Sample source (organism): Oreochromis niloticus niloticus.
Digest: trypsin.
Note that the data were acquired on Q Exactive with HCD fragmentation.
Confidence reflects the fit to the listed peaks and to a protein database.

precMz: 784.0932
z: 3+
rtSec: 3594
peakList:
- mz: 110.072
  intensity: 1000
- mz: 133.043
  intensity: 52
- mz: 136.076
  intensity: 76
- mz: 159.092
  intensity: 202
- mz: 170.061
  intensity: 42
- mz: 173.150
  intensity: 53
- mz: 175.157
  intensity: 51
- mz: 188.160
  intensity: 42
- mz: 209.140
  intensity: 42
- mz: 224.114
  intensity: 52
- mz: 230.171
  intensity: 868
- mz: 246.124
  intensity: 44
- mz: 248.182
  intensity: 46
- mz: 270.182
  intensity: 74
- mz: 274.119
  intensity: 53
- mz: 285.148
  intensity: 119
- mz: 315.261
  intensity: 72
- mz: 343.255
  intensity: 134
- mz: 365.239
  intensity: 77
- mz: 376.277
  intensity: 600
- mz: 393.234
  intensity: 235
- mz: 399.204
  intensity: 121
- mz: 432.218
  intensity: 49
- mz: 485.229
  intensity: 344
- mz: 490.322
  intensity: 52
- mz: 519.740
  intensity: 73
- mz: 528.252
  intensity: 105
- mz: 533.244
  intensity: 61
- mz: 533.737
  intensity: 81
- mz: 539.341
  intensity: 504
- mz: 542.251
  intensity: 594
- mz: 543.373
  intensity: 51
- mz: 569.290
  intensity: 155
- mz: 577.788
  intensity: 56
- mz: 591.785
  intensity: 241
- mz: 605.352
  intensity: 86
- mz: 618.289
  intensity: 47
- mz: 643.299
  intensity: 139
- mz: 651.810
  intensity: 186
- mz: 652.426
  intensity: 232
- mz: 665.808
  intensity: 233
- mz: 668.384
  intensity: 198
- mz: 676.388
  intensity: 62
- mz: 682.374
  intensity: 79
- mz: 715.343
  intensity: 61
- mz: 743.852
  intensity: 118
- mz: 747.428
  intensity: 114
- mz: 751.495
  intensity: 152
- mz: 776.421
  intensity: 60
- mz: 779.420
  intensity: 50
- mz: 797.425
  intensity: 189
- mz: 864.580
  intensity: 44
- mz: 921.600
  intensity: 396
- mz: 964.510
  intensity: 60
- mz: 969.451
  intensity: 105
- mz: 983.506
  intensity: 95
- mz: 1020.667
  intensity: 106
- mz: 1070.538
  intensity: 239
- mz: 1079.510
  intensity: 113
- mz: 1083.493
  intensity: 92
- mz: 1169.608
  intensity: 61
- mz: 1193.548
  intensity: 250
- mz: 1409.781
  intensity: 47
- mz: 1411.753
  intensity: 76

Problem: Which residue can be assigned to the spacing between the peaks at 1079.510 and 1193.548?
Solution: A gap of 114.038 fits asparagine (N), residue mass 114.043.

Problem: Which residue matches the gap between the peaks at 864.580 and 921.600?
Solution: The gap is 57.020, which matches glycine (G), residue mass 57.021.

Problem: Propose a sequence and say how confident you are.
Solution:
1) (tmt)-YPSVAC(cam)GDNHVGLVIYK(tmt) - very high

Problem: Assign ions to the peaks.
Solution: 376.277 [y1]; 539.341 [y2]; 652.426 [y3]; 751.495 [y4]; 864.580 [y5]; 921.600 [y6]; 1020.667 [y7]; 393.234 [b1]; 676.388 [b4]; 747.428 [b5]; 1079.510 [b8]; 1193.548 [b9]; 665.808 [b10^2]; 715.343 [b11^2]; 743.852 [b12^2]; 365.239 [a1]; 270.182 [internal VGL]; 110.072 [immonium H]; 133.043 [immonium C(cam)]; 136.076 [immonium Y]; 230.171 [intact tag]

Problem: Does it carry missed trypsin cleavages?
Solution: None.

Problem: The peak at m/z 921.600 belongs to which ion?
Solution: The peak at m/z 921.600 is the ion y6, which here means the last 6 residues (GLVIYK), charge 1+.

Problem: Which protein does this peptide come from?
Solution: Stabilin 1 (stab1, A0A669F239), residues 2079 to 2095.